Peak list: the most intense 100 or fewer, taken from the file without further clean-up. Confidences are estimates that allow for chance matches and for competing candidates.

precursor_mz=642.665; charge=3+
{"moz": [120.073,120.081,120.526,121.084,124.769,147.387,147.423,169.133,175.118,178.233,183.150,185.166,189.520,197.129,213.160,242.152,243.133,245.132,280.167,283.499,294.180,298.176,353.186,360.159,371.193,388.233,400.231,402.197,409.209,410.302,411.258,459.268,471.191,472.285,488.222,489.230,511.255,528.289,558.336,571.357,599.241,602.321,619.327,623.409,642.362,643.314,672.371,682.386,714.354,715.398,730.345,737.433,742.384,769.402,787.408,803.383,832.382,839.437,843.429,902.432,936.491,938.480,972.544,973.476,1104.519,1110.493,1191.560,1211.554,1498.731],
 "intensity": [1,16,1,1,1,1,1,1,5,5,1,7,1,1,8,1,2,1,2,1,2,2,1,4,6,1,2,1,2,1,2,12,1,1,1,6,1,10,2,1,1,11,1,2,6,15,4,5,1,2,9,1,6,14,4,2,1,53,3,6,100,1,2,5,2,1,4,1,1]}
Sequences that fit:
#1 IEQLMDLFPPVDQPQR (confidence 99%)
Formula: C86H136N22O26S
Calculated monoisotopic mass: 1924.9717 Da
Intensity explained: 64%
Bond coverage: 10 of 15
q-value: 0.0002
From protein: Serine/threonine-protein phosphatase 2A activator (LOC113492865, A0A7E5VDL1)
Order taken from the database: I1-E2, L4-D6, V11-D12, P14-Q15
Labelled peaks: [(120.081, "immonium F"), (121.084, "immonium F iso1"), (169.133, "PV-CO internal"), (175.118, "y1"), (197.129, "PV internal"), (242.152, "QL internal"), (243.133, "b2"), (245.132, "LM internal"), (294.180, "PPV internal"), (353.186, "b3-H2O"), (360.159, "LMD internal"), (371.193, "b3"), (400.231, "y3"), (409.209, "PPVD internal"), (528.289, "y4"), (730.345, "b6"), (742.384, "y6"), (769.402, "y13-H2O++"), (839.437, "y7"), (843.429, "b7"), (936.491, "y8"), (973.476, "b8-NH3")]

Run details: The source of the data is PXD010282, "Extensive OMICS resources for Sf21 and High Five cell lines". Species listed for the study: Spodoptera frugiperda and Trichoplusia ni. Recorded for this sample: strain: High Five; material: cells; extract: tryptic peptides, high pH reversed-phase prefractionated; method: MaxQuant Andromeda peak list, HCD FTMS. Proteolytic enzyme: trypsin. Where isotope peaks gave a fragment's charge, it was converted to its singly charged m/z.